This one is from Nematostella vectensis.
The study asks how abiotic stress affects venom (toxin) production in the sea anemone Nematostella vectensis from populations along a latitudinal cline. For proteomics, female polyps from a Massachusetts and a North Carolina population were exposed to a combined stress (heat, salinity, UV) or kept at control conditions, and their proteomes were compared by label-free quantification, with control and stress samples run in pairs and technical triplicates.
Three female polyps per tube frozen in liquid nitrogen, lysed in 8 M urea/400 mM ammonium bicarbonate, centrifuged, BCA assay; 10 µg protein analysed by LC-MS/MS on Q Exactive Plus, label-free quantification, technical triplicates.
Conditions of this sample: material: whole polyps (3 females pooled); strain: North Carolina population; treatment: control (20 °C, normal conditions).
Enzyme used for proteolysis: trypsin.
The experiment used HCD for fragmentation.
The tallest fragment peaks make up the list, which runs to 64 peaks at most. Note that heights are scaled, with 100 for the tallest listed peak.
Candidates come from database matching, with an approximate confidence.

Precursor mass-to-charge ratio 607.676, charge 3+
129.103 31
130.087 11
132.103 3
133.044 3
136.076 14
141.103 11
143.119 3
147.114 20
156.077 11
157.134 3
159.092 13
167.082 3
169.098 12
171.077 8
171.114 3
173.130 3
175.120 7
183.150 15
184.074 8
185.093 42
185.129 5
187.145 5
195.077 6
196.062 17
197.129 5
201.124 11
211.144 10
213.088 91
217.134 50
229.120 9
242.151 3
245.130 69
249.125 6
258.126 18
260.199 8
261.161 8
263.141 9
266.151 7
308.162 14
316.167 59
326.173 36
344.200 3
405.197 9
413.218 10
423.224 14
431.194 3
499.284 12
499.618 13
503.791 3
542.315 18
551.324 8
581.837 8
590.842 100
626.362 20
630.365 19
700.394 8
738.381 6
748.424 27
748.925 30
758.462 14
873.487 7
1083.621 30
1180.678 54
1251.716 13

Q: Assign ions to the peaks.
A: 147.114 -> y(1) +K; 260.199 -> y(2) +L; 630.365 -> y(5) +PSW; 758.462 -> y(6) +K; 873.487 -> y(7) +D; 1083.621 -> y(9) +PL; 542.315 -> y(9)^2; 1180.678 -> y(10) +P; 590.842 -> y(10)^2; 1251.716 -> y(11) +A; 626.362 -> y(11)^2; 748.424 -> y(13)^2 +PF; 499.284 -> y(13)^3; 213.088 -> b(2) +DP; 326.173 -> b(3) +L; 423.224 -> b(4) +P; 738.381 -> b(7) +FAP; 129.103 -> y(1)-H2O; 130.087 -> y(1)-NH3; 581.837 -> y(10)-H2O^2; 195.077 -> b(2)-H2O; 308.162 -> b(3)-H2O; 185.093 -> a(2); 141.103 -> internal AP-CO; 169.098 -> internal AP; 183.150 -> internal PL-CO; 201.124 -> internal LD-CO; 211.144 -> internal PL; 217.134 -> internal PF-CO; 229.120 -> internal LD; 245.130 -> internal PF; 266.151 -> internal APP; 316.167 -> internal PFA; 413.218 -> internal PFAP; 551.324 -> internal PPLDK; 159.092 -> imm(W); 499.618 -> y(13)^3 13C; 748.925 -> y(13)^2 13C

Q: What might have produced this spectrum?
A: DPLPFAPPLDKPSWLK, 0.99